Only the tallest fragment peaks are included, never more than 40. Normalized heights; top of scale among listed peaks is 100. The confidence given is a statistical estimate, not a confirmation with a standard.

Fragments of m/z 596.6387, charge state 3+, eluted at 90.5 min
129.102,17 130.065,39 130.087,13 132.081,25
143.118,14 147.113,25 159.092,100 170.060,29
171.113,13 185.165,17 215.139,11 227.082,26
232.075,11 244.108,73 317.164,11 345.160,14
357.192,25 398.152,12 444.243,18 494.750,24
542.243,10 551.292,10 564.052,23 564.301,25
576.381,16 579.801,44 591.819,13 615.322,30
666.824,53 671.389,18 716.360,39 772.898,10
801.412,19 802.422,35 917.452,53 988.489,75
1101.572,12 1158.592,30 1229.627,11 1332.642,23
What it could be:
* WGLVCAGLADMARPAEK (99%)
Mods: none
Error: +4.7 ppm
Bonds covered: 13 of 16
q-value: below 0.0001
Taxon: Mus musculus
Observed mass: 1786.894 Da
Ion assignments: 129.102 -> y1-H2O, 130.087 -> y1-NH3, 143.118 -> internal GL-CO, 147.113 -> y1, 159.092 -> immonium W, 171.113 -> internal GL, 232.075 -> internal CAG, 244.108 -> b2, 345.160 -> internal CAGL, 357.192 -> b3, 444.243 -> y4, 494.750 -> y9²⁺, 551.292 -> y10²⁺, 579.801 -> y11²⁺, 615.322 -> y12²⁺, 666.824 -> y13²⁺, 671.389 -> y6, 716.360 -> y14²⁺, 772.898 -> y15²⁺, 801.412 -> y16²⁺, 802.422 -> y7, 917.452 -> y8, 988.489 -> y9, 1101.572 -> y10, 1158.592 -> y11, 1229.627 -> y12, 1332.642 -> y13

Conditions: Sample source (organism): Mus musculus. Sample conditions: strain: C57BL/10J; extract: SDS lysate, MED FASP LysC and trypsin digest. The peptides result from digestion with trypsin. Spectra were acquired by HCD fragmentation; the instrument was Q Exactive HF.